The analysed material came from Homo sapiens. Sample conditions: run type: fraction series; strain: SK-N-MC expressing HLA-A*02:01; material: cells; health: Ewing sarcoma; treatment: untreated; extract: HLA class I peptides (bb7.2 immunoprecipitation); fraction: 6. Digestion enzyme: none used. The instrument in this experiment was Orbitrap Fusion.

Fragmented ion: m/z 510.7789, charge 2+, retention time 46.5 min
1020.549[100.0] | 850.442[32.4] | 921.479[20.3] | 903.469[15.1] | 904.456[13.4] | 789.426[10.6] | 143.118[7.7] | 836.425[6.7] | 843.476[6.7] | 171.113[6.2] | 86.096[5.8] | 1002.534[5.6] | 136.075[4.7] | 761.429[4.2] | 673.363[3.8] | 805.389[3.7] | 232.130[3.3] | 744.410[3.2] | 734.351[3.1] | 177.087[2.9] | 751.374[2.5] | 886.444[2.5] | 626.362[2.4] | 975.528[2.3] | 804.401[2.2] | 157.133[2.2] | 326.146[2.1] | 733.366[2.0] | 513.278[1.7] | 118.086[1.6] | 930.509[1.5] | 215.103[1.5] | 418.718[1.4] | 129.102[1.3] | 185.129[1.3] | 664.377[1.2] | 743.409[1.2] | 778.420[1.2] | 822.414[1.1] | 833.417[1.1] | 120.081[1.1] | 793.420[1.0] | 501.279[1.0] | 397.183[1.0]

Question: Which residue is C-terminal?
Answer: Valine, written V.

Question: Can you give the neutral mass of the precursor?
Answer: 1019.543 Da, from (m/z − 1.00728) × 2.

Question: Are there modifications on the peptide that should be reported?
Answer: No modification to report.

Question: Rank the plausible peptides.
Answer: VAGERLYNV
Certainty: 99%

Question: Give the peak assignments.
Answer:
m/z 118.09: y1
m/z 232.13: y2
m/z 664.38: y5
m/z 793.42: y6
m/z 850.44: y7
m/z 921.48: y8
m/z 171.11: b2
m/z 513.28: b5
m/z 626.36: b6
m/z 789.43: b7
m/z 903.47: b8
m/z 215.10: y2-NH3
m/z 833.42: y7-NH3
m/z 904.46: y8-NH3
m/z 886.44: b8-NH3
m/z 143.12: a2
m/z 761.43: a7
m/z 1020.55: prec
m/z 86.10: Imm-L/I
m/z 136.08: Imm-Y

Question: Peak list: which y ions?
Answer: y1, y2, y5, y6, y7 and y8.